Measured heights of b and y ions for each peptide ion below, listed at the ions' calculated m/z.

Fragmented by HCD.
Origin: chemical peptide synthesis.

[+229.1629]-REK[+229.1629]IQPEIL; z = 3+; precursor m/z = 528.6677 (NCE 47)
[
(557.361 100) (b5(2+))
(493.332 70) (b4(2+))
(132.102 43) (y1)
(436.790 40) (b3(2+))
(670.409 40) (b7(2+))
(535.345 26) (y7(2+))
(386.271 21) (b1)
(515.314 21) (b2)
(605.887 18) (b6(2+))
(258.161 15) (b2(2+))
(245.186 11) (y2)
(193.639 8) (b1(2+))
(985.656 3) (b4)
]

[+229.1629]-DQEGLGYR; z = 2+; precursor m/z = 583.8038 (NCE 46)
[
(175.119 100) (y1)
(345.197 52) (b1)
(659.320 36) (b4)
(822.410 30) (y7)
(565.309 21) (y5)
(473.256 19) (b2)
(602.298 9) (b3)
(395.204 7) (y3)
(772.404 7) (b5)
(829.425 7) (b6)
(694.352 5) (y6)
(338.182 4) (y2)
(508.288 3) (y4)
]

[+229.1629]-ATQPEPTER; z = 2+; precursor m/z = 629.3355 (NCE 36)
[
(756.409 100) (b5)
(502.262 91) (y4)
(530.314 89) (b3)
(175.119 64) (y1)
(728.357 53) (y6)
(957.464 42) (y8)
(301.207 31) (b1)
(402.255 27) (b2)
(1083.552 23) (b8)
(856.416 11) (y7)
(954.509 8) (b7)
(304.162 5) (y2)
(631.305 5) (y5)
(627.366 4) (b4)
]

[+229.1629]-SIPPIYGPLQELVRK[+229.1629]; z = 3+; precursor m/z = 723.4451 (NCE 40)
[
(317.202 100) (b1)
(430.286 79) (b2)
(870.024 78) (y13(2+))
(821.498 49) (y12(2+))
(376.276 48) (y1)
(716.430 35) (y10(2+))
(1268.789 34) (y9)
(737.476 19) (b5)
(634.898 18) (y9(2+))
(1211.767 18) (y8)
(1431.852 16) (y10)
(772.972 13) (y11(2+))
(606.387 11) (y8(2+))
(957.561 11) (b7)
(372.768 9) (y4(2+))
(900.539 8) (b6)
(1641.989 8) (y12)
(873.572 7) (y5)
(1001.630 7) (y6)
(1544.936 6) (y11)
(527.339 5) (b3)
(1114.715 4) (y7)
(532.377 3) (y2)
(624.392 3) (b4)
(744.529 3) (y4)
(926.567 3) (y14(2+))
(1054.613 3) (b8)
]

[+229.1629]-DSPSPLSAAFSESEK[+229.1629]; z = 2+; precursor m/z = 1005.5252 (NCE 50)
[
(345.197 100) (b1)
(432.229 41) (b2)
(376.276 25) (y1)
(616.314 24) (b4)
(592.350 10) (y3)
(529.282 6) (b3)
(505.318 5) (y2)
(826.451 5) (b6)
(913.483 4) (b7)
(808.425 3) (y5)
(713.367 2) (b5)
(721.393 2) (y4)
(955.493 2) (y6)
(984.520 2) (b8)
(1026.531 1) (y7)
]

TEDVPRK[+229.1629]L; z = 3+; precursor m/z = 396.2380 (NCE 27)
[
(478.808 100) (y6(2+))
(543.329 52) (y7(2+))
(421.295 33) (y5(2+))
(371.760 18) (y4(2+))
(231.098 8) (b2)
(346.124 2) (b3)
(489.360 1) (y2)
]

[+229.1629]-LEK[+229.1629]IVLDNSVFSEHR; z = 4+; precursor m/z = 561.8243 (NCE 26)
[
(675.321 100) (y5)
(735.950 86) (b9(2+))
(338.164 36) (y5(2+))
(528.253 36) (y4)
(635.413 36) (b7(2+))
(521.357 29) (b5(2+))
(577.899 29) (b6(2+))
(692.434 29) (b8(2+))
(785.484 21) (b10(2+))
(471.823 14) (b4(2+))
(312.178 7) (y2)
(387.698 7) (y6(2+))
(774.389 7) (y6)
]

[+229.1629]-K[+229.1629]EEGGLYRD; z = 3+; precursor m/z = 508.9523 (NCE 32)
[
(536.824 100) (b6(2+))
(618.355 48) (b7(2+))
(423.260 33) (b3(2+))
(480.282 33) (b5(2+))
(358.739 29) (b2(2+))
(680.336 24) (y6)
(134.045 18) (y1)
(294.218 13) (b1(2+))
(809.379 11) (y7)
(938.421 7) (y8)
(451.771 6) (b4(2+))
(453.209 4) (y3)
(623.315 4) (y5)
(290.146 3) (y2)
]

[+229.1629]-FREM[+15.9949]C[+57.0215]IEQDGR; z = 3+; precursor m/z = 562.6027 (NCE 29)
[
(232.140 100) (y2)
(727.834 62) (b9(2+))
(606.291 12) (b7(2+))
(604.269 9) (y5)
(475.226 7) (y4)
(175.119 5) (y1)
(347.167 4) (y3)
(405.212 4) (b4(2+))
(670.320 4) (b8(2+))
(756.345 4) (b10(2+))
(331.695 3) (b3(2+))
(267.173 2) (b2(2+))
(485.228 2) (b5(2+))
(717.353 2) (y6)
]